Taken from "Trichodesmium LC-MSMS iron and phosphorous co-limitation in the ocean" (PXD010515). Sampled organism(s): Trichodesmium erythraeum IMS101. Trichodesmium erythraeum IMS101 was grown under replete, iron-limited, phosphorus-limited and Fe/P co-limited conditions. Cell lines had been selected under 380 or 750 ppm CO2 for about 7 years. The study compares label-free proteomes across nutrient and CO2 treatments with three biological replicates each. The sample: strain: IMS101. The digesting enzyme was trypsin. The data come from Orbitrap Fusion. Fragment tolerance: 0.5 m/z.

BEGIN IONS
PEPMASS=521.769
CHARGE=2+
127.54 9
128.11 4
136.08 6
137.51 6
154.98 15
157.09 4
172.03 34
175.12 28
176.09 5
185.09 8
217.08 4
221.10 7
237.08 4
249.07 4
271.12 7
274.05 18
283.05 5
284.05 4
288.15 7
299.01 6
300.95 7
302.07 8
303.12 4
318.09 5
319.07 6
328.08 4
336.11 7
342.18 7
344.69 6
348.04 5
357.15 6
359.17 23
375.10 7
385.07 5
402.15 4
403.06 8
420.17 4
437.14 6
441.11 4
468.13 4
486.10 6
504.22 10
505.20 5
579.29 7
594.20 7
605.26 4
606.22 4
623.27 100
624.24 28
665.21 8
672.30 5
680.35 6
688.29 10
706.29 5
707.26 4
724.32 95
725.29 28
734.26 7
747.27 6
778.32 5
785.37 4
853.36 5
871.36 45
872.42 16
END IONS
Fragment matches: 136.08 = immonium Y | 154.98 = b2-NH3 | 157.09 = y1-H2O | 172.03 = b2 | 175.12 = y1 | 271.12 = y2-NH3 | 288.15 = y2 | 302.07 = b3-NH3 | 319.07 = b3 | 342.18 = y3-NH3 | 359.17 = y3 | 402.15 = b4-H2O | 403.06 = b4-NH3 | 420.17 = b4 | 504.22 = b5-NH3 or y4-H2O | 605.26 = y5-H2O | 606.22 = y5-NH3 | 623.27 = y5 | 624.24 = y5 iso1 | 706.29 = y6-H2O | 724.32 = y6 | 725.29 = y6 iso1 | 853.36 = y7-H2O | 871.36 = y7 | 872.42 = y7 iso1
Best candidate: GNFTTYAIR
Match probability: 0.99
Modified residues: none
Explained intensity: 68%
Neutral mass: 1041.523 Da